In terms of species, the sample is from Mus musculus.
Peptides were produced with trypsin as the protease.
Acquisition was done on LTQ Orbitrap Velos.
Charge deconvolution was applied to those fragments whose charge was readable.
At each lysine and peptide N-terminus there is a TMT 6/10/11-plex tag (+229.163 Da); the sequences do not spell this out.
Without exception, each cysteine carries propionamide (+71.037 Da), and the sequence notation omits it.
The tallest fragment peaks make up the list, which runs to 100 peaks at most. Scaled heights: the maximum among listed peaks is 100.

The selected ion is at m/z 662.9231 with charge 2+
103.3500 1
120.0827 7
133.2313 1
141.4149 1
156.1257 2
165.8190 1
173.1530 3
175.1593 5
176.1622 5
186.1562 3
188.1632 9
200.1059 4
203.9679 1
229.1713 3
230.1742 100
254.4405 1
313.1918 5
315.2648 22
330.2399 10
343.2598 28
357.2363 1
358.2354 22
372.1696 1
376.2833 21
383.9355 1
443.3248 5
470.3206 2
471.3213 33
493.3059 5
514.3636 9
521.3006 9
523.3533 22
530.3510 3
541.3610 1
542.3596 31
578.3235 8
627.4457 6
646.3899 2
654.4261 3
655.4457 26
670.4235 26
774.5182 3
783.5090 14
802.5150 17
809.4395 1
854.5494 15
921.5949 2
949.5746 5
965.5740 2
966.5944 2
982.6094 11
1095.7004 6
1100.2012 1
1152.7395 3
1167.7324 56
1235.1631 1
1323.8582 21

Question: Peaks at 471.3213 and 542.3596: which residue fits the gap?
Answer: The gap is 71.0383, which matches alanine (A), residue mass 71.0371.

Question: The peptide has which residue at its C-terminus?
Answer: It is lysine (K).

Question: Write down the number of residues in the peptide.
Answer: 7 amino acid residues.

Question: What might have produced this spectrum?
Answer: LQALFFK
Posterior probability: 99%

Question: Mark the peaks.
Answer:
y1	376.2833
y2	523.3533
y3	670.4235
y4	783.5090
y5	854.5494
y6	982.6094
b1	343.2598
b2	471.3213
b3	542.3596
b4	655.4457
b5	802.5150
y6-NH3	965.5740
a1	315.2648
a2	443.3248
a3	514.3636
a4	627.4457
a5	774.5182
precursor-NH3^2	654.4261
internal-QA	200.1059
internal-QAL	313.1918
Imm-F	120.0827
intact tag	230.1742

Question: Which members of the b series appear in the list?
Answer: b1, b2, b3, b4 and b5.

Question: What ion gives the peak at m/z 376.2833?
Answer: The ion y1 accounts for m/z 376.2833: the last residue (K), charge 1+.